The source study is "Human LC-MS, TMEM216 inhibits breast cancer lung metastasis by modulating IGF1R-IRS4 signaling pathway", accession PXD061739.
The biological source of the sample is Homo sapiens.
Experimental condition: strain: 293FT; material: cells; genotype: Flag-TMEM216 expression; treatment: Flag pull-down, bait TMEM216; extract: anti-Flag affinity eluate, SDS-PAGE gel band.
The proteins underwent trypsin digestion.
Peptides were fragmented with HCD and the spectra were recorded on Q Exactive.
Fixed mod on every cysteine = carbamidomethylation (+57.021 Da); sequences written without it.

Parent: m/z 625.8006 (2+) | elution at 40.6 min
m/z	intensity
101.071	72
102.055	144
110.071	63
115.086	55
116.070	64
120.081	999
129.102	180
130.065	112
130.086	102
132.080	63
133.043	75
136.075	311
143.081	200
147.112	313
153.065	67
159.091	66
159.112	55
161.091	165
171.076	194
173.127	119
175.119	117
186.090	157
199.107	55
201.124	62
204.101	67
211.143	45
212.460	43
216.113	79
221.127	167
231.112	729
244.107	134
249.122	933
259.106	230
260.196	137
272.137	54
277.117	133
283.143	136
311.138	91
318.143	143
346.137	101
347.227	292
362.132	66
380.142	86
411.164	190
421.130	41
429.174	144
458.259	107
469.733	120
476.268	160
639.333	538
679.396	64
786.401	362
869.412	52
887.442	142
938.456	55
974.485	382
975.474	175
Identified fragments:
y1 147.112
y2 260.196
y3 347.227
y4 476.268
y5 639.333
y6 786.401
y7 887.442
y8 974.485
b2 277.117
y1-H2O 129.102
y1-NH3 130.086
y4-H2O 458.259
b2-H2O 259.106
b3-H2O 346.137
a1 102.055
a2 249.122
SL-CO internal 173.127
SL internal 201.124
FY-CO internal 283.143
FY internal 311.138
YES-H2O internal 362.132
YES internal 380.142
F immonium 120.081
Y immonium 136.075
Leading candidate: EFSTFYESLK [confident, 99%]
Modified residues: none
Theoretical neutral mass: 1249.5867 Da
Precursor error: -0.0 ppm
Bonds covered: 8 of 9
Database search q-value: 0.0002
Species: Homo sapiens
Measured neutral mass: 1249.587 Da
Order not fixed by the main ion series: E1-F2